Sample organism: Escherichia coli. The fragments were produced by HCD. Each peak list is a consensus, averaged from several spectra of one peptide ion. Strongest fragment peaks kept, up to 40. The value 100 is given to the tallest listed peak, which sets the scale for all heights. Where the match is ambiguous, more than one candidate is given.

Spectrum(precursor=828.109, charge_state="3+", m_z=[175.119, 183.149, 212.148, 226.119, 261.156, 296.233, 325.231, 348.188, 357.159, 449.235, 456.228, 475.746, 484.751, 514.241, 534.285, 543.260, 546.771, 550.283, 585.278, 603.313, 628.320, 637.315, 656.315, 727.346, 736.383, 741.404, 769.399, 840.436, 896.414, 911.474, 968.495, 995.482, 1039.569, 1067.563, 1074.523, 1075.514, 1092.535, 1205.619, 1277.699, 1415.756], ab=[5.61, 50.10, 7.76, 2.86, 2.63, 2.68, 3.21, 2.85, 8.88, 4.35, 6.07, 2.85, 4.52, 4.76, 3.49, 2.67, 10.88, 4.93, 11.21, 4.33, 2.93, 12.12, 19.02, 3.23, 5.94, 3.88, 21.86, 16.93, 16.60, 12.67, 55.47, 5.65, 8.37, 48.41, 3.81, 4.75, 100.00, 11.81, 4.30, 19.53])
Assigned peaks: 261.156 y2; 348.188 y3; 357.159 PVC[Carbamidomethyl] internal; 449.235 y4; 456.228 PVC[Carbamidomethyl]V internal; 475.746 b11-H2O^2; 484.751 b11^2; 514.241 b5; 534.285 b12^2; 543.260 PVC[Carbamidomethyl]VS internal; 546.771 y10^2; 550.283 y5; 585.278 b6; 603.313 y11^2; 628.320 a7; 637.315 y6; 656.315 b7; 736.383 y7; 741.404 a8; 769.399 b8; 840.436 b9; 896.414 y8; 911.474 b10; 968.495 b11; 995.482 y9; 1039.569 a12; 1067.563 b12; 1074.523 y10-H2O; 1075.514 y10-NH3; 1092.535 y10; 1205.619 y11; 1277.699 b14; 1415.756 y13
Peptide call: TGAFHAAIAAGVPIIPVC[Carbamidomethyl]VSTTSNK
Confidence: 0.99
Alternatives: nothing close
Mods: carbamidomethylation on C18
Calculated mass: 2481.3050 Da
Intensity explained: 86%
Protein: 1-acyl-sn-glycerol-3-phosphate acyltransferase (plsC, P26647)
Order not fixed by the main ion series: T1-H5, P13-I14, N24-K25